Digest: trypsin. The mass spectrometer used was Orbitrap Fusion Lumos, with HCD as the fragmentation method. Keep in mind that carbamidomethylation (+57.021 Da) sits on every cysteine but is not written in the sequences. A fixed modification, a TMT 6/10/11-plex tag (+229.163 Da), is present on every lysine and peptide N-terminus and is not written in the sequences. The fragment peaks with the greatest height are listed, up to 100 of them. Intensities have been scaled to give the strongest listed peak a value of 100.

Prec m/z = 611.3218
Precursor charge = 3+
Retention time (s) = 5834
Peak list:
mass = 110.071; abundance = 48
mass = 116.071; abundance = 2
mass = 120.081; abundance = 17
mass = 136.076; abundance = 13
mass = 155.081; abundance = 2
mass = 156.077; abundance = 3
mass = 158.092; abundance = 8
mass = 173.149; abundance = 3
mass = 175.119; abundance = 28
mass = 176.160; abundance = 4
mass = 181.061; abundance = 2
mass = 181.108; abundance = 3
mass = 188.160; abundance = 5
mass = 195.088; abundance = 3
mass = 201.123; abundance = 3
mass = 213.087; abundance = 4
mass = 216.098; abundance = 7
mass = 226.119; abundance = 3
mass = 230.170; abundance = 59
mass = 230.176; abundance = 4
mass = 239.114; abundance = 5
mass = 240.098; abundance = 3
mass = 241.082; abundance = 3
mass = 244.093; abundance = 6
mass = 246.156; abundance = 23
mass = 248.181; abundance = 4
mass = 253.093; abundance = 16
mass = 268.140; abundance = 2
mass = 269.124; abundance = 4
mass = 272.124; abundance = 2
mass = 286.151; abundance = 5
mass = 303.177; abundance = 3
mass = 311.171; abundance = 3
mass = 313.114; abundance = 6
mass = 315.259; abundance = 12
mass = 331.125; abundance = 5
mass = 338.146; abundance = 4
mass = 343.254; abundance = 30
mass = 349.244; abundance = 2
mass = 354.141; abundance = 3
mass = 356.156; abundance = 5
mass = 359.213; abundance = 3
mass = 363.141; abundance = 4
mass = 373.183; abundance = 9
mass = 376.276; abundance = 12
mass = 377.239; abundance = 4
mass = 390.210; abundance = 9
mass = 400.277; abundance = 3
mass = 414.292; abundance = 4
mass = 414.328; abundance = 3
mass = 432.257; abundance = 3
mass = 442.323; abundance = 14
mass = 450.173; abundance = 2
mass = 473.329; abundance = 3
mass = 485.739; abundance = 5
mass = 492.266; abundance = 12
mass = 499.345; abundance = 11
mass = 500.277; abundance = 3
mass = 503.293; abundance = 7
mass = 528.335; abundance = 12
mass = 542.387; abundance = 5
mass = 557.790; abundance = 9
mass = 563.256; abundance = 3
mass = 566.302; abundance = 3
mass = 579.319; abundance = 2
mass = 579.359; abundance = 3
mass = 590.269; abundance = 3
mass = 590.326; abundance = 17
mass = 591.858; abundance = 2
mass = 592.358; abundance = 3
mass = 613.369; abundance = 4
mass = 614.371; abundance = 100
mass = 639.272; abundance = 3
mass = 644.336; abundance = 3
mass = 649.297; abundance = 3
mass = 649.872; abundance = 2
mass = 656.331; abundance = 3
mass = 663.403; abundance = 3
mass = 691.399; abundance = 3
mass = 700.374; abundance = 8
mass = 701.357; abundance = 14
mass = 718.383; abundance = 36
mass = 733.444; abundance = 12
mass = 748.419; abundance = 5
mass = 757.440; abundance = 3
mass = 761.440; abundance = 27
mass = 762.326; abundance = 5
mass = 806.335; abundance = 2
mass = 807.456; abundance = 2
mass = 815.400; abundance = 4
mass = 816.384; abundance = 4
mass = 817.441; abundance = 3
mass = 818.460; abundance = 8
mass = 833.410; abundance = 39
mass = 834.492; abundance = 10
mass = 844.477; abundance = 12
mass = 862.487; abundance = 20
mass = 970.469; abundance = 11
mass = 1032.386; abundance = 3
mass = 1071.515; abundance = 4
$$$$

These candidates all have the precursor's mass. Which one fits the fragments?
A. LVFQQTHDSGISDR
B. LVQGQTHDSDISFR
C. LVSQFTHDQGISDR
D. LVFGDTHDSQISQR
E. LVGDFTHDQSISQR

Option: E; peptide: LVGDFTHDQSISQR.

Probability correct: 99%
Identified fragments: 110.071 -> immonium H, 120.081 -> immonium F, 158.092 -> y1-NH3, 175.119 -> y1, 201.123 -> internal SI, 216.098 -> internal QS, 230.170 -> whole tag, 239.114 -> internal TH, 244.093 -> internal DQ, 253.093 -> internal HD, 272.124 -> internal VGD, 286.151 -> y2-NH3, 303.177 -> y2, 313.114 -> internal DQS-H2O, 315.259 -> a1, 331.125 -> internal DQS, 343.254 -> b1, 354.141 -> internal THD, 373.183 -> y3-NH3, 390.210 -> y3, 414.328 -> a2, 442.323 -> b2, 485.739 -> y8++, 499.345 -> b3, 500.277 -> b7++, 503.293 -> y4, 557.790 -> b8++, 590.326 -> y5, 614.371 -> b4, 656.331 -> b10-H2O++, 700.374 -> y6-H2O, 701.357 -> y6-NH3, 718.383 -> y6, 733.444 -> a5, 761.440 -> b5, 815.400 -> y7-H2O, 816.384 -> y7-NH3, 833.410 -> y7, 834.492 -> a6, 844.477 -> b6-H2O, 862.487 -> b6, 970.469 -> y8, 1071.515 -> y9